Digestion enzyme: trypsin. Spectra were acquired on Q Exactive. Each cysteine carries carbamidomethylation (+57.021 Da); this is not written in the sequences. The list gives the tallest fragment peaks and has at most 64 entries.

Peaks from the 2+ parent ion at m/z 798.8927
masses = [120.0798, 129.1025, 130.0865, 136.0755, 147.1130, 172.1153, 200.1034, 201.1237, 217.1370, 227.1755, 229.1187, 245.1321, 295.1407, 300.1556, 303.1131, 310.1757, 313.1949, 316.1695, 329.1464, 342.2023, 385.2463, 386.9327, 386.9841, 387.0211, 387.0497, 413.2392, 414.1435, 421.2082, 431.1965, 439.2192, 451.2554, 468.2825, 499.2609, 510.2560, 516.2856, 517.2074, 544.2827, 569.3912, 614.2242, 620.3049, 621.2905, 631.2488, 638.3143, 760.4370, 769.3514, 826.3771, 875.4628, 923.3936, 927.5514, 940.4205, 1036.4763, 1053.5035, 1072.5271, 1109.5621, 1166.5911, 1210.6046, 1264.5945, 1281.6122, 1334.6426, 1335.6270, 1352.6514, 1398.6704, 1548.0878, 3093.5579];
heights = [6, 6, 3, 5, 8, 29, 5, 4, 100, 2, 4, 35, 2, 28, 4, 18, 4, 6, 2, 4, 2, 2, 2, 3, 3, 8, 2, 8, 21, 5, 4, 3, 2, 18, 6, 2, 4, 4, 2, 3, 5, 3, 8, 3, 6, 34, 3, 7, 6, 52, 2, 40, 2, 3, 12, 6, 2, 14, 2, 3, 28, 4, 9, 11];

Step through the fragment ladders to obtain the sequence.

Given a precursor m/z of 798.8927 and a charge of 2+, the neutral mass equals 1595.771 Da.

The y ions, taken from the C-terminus, build up from water plus a proton (19.018):
y1 147.1130: +128.0952 = K
y2 310.1757: +163.0627 = Y
y3 439.2192: +129.0435 = E
y4 510.2560: +71.0368 = A
y5 638.3143: +128.0583 = Q
y6 769.3514: +131.0371 = M
y7 826.3771: +57.0257 = G
y8 940.4205: +114.0434 = N
y9 1053.5035: +113.0830 = L/I
y10 1166.5911: +113.0876 = L/I
y11 1281.6122: +115.0211 = D
y12 1352.6514: +71.0392 = A
Last y ion to whole peptide (MH+): 244.13 = a gap consistent with F + P, or L/I + M

b ladder, read from the N-terminal end, beginning with a proton (1.007):
b2 245.1321: +244.1248 = a gap consistent with F + P, or L/I + M
b3 316.1695: +71.0374 = A
b4 431.1965: +115.0270 = D
b5 544.2827: +113.0862 = L/I

Combined: [244.1248]ADLLNGMQAEYK. These steps give only the mass of each gap. Mass does not tell L from I, so L stands for either.

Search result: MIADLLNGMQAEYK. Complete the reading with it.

MI accounts for the 244.1248 gap (calc. 244.125).
Whole peptide: calculated 1595.769 Da, measured 1595.771.

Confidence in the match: 99%
Marked peaks: 147.11 y1, 310.18 y2, 439.22 y3, 510.26 y4, 638.31 y5, 769.35 y6, 826.38 y7, 940.42 y8, 1053.50 y9, 1166.59 y10, 1281.61 y11, 1352.65 y12, 245.13 b2, 316.17 b3, 431.20 b4, 544.28 b5, 129.10 y1-18, 130.09 y1-17, 421.21 y3-18, 620.30 y5-18, 621.29 y5-17, 923.39 y8-17, 1036.48 y9-17, 1264.59 y11-17, 1334.64 y12-18, 1335.63 y12-17, 217.14 a2, 516.29 a5, 200.10 int. QA, 201.12 int. DL-28, 227.18 int. LL, 229.12 int. DL, 300.16 int. IAD, 303.11 int. NGM, 329.15 int. QAE, 342.20 int. DLL, 413.24 int. IADL, 136.08 immonium Y